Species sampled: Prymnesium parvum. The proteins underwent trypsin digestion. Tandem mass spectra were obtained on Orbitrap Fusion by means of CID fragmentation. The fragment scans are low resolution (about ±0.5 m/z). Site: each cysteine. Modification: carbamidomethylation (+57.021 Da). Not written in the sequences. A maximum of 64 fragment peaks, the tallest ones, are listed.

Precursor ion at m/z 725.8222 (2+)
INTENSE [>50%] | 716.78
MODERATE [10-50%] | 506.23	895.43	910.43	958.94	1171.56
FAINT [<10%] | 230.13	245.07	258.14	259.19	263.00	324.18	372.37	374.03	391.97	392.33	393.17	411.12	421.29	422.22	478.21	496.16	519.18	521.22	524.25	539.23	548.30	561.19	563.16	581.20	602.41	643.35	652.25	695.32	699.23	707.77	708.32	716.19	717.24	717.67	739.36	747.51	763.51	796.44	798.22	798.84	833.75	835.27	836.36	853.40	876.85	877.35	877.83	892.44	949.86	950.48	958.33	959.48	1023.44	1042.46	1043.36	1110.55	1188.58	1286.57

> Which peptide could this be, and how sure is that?
QPDSLGGTRFEDE
Confidence: 99%

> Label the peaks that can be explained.
263.00: y2+; 411.12: b4-NH3+; 521.22: y4-H2O+; 524.25: b5-NH3+; 539.23: y4+; 581.20: b6-NH3+; 695.32: y5+; 716.78: parent-H2O++; 739.36: b8-NH3+; 796.44: y6+; 853.40: y7+; 892.44: y8-H2O+; 895.43: b9-NH3+; 910.43: y8+; 1023.44: y9+; 1042.46: b10-NH3+; 1043.36: b10-NH3+ iso1; 1110.55: y10+; 1171.56: b11-NH3+; 1188.58: b11+; 1286.57: b12-NH3+

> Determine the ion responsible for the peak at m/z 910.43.
The m/z 910.43 peak is y8+, meaning the last 8 residues (GGTRFEDE), charge 1+.

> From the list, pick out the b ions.
b11.

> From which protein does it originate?
Uncharacterized protein (AB1Y20_018466, A0AB34JNF3), residues 103 to 115.